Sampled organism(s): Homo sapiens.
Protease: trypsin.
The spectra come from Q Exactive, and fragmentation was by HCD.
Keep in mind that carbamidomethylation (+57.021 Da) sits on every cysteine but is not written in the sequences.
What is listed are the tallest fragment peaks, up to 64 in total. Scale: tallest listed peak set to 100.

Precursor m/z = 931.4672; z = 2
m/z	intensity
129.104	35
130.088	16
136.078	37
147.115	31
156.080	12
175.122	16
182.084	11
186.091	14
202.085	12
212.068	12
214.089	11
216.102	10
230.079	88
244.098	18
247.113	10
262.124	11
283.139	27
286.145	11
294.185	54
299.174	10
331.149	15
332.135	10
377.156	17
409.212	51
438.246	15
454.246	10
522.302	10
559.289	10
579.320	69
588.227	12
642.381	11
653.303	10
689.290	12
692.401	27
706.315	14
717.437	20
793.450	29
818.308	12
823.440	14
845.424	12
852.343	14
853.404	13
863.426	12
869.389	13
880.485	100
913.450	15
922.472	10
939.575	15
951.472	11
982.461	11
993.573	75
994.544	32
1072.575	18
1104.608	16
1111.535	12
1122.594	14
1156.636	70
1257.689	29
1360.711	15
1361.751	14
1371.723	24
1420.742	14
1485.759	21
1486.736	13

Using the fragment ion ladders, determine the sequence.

The precursor has m/z 931.4672 and charge 2+, which gives a neutral mass of 1860.920 Da.

Here is the y series, read from the C-terminus and starting from water plus a proton (19.018):
y1 147.115: +128.097 = K
y2 294.185: +147.070 = F
y3 409.212: +115.027 = D
y4 522.302: +113.090 = L/I
y5 579.320: +57.018 = G
y6 692.401: +113.081 = L/I
y7 793.450: +101.049 = T
y8 880.485: +87.035 = S
y9 993.573: +113.088 = L/I
y10 1156.636: +163.063 = Y
y11 1257.689: +101.053 = T
y12 1371.723: +114.034 = N
y13 1485.759: +114.036 = N
Mass difference, last y ion to MH+: 376.17 = a gap of unknown composition

b ions, from the N-terminus, starting at a proton (1.007):
b2 230.079: +229.072 = a gap that fits D + N (order open)
b3 377.156: +147.077 = F

These singly charged ions give only part of the sequence: [gap 229.072]FNNTYLSTLGLDFK. L is written for L/I.

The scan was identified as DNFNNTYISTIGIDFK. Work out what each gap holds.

The gap of 229.072 is DN, calculated 229.070.
Its calculated mass is 1860.889 Da, and the precursor gives 1860.920.

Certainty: 0.99
Fragment matches: 880.485 [y8]; 230.079 [b2]; 993.573 [y9]; 1156.636 [y10]; 579.320 [y5]; 294.185 [y2]; 409.212 [y3]; 136.078 [imm Y]; 129.104 [y1-H2O]; 147.115 [y1]; 793.450 [y7]; 1257.689 [y11]; 692.401 [y6]; 1371.723 [y12]; 1485.759 [y13]; 377.156 [b3]; 130.088 [y1-NH3]; 212.068 [b2-H2O]; 202.085 [a2]; 522.302 [y4]; 922.472 [precursor-H2O++]